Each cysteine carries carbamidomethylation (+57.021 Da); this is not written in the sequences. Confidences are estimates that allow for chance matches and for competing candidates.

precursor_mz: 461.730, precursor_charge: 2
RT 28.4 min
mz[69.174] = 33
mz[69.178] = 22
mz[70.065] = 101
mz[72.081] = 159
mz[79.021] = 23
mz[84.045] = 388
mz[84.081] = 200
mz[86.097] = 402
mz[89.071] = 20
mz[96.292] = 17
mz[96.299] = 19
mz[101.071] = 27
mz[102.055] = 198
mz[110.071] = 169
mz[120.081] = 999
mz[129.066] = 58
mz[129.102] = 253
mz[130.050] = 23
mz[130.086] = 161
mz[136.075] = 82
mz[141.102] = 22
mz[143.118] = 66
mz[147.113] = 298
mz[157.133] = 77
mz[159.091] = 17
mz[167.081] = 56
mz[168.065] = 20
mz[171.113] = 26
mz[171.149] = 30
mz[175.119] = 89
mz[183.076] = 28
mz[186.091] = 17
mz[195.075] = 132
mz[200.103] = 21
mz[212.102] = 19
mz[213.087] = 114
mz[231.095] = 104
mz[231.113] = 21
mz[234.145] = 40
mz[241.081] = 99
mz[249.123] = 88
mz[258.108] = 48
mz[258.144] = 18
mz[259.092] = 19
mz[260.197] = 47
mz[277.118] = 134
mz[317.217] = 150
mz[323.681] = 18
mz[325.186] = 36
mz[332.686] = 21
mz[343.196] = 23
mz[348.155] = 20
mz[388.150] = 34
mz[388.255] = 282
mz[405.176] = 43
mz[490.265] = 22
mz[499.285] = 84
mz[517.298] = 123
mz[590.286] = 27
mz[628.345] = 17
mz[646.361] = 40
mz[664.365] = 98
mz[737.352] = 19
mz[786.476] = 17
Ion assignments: 147.11: y1 +K, 260.20: y2 +I, 317.22: y3 +G, 388.26: y4 +A, 517.30: y5 +E, 664.37: y6 +F, 332.69: y6^2, 259.09: b2 +EE, 129.10: y1-18, 130.09: y1-17, 499.29: y5-18, 646.36: y6-18, 323.68: y6-18^2, 241.08: b2-18, 388.15: b3-18, 102.06: a1, 231.10: a2, 101.07: int. AG-28, 129.07: int. AG, 143.12: int. GI-28, 171.11: int. GI, 249.12: int. EF-28, 258.11: int. EAG, 277.12: int. EF, 348.16: int. FEA, 405.18: int. FEAG, 84.05: imm. E-18, 84.08: imm. K-17, 86.10: imm. L/I, 120.08: imm. F
Shortlist:
1. EEFEAGIK	99%
PTMs: none
Formula: C41H63N9O15
Cleavages seen: 6 of 7
Protein: NADH-quinone oxidoreductase subunit F (nuoF, P31979)
Protein positions: 417-424
Species: Escherichia coli
Measured neutral mass: 921.445 Da
Residues the ladder does not order: none

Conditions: The material is from Escherichia coli. The protease used was trypsin. Which instrument and fragmentation? Q Exactive and HCD.